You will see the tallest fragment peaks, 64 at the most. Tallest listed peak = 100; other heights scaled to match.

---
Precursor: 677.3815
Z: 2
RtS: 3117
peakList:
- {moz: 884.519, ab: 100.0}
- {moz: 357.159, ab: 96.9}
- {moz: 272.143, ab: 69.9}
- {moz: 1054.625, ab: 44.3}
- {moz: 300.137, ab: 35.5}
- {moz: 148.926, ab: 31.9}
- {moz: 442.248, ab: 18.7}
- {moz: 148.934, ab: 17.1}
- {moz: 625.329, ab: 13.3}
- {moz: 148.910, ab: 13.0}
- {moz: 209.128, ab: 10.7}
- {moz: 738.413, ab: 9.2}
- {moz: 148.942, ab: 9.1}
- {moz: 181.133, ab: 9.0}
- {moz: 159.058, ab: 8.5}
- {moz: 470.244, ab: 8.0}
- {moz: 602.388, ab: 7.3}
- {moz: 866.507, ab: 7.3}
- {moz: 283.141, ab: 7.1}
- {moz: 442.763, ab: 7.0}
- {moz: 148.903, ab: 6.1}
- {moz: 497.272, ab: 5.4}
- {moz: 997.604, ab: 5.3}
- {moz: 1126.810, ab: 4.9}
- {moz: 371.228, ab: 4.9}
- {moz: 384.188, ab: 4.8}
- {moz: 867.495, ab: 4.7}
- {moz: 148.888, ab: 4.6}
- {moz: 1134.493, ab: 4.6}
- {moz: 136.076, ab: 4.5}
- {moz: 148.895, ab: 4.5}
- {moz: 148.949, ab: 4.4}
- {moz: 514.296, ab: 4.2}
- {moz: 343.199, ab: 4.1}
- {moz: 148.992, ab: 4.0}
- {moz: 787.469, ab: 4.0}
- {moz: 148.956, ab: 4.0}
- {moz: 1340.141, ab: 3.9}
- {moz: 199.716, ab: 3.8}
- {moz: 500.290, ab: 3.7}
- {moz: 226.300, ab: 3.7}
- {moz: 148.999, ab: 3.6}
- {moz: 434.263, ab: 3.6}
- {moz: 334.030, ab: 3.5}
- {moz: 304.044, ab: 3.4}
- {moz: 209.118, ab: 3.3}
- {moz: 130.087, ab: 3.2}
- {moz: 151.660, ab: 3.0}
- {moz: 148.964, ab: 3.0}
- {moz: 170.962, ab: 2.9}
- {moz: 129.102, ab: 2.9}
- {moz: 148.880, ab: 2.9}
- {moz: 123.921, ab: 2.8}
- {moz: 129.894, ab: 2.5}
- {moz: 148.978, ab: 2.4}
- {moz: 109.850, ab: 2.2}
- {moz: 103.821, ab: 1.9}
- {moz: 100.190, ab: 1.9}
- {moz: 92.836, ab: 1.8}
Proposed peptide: [Delta:H(2)C(2)]-C[Carbamidomethyl]IGLPGQTLQIK
Reliability: 40%
Measured neutral mass: 1352.748 Da
Assigned peaks: y8 (884.519) | b3 (357.159) | a2 (272.143) | y10 (1054.625) | b2 (300.137) | a4 (442.248) | int(PGQTLQ) (625.329) | a1 (159.058) | b4 (470.244) | y5 (602.388) | y8-H2O (866.507) | int(PGQ) (283.141) | y8 2+ (442.763) | int(PGQTL) (497.272) | y9 (997.604) | y3-NH3 (371.228) | int(PGQT) (384.188) | y8-NH3 (867.495) | int(QTL) (343.199) | y7 (787.469) | y1-NH3 (130.087) | y1-H2O (129.102)

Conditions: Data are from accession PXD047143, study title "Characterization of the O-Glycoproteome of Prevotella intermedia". organism=Prevotella intermedia ATCC 25611 = DSM 20706. Recorded for this sample: strain: ATCC 25611. Digestion was done with trypsin. Instrument of acquisition: Orbitrap Fusion Lumos.